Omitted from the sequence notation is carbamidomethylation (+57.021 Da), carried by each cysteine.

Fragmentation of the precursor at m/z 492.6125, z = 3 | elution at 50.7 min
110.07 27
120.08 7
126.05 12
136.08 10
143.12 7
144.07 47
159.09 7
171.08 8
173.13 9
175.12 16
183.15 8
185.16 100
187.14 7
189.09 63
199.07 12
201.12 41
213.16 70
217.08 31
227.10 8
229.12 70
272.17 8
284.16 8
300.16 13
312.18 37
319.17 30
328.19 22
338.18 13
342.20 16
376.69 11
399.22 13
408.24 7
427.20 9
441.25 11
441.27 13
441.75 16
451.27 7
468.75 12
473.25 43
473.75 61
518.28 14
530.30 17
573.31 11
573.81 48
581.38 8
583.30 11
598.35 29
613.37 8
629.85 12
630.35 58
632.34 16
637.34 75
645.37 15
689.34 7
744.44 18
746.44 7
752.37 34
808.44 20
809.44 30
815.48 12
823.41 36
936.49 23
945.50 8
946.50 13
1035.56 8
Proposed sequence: VLVEVLADPLDHR - 99%
Mods: none | Chemical formula: C66H110N18O20 | Monoisotopic mass: 1474.8144 Da | Error: +0.9 ppm | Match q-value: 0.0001 | Species: Homo sapiens | Precursor neutral mass: 1474.816 Da
Peak identities:
  110.07 imm H
  175.12 y1
  185.16 a2
  213.16 b2
  300.16 internal LAD
  312.18 y2
  319.17 y5++
  328.19 internal VEV
  342.20 internal LVE
  376.69 y6++
  399.22 internal VLAD
  427.20 y3
  441.27 b4
  468.75 y8++
  518.28 y9++
  632.34 y11++
  637.34 y5
  752.37 y6
  823.41 y7
  936.49 y8
  1035.56 y9

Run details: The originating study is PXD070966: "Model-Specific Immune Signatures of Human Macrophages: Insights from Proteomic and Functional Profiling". Source organism: Homo sapiens. The protease here was trypsin. Spectra from Orbitrap Exploris 480, fragmentation method HCD.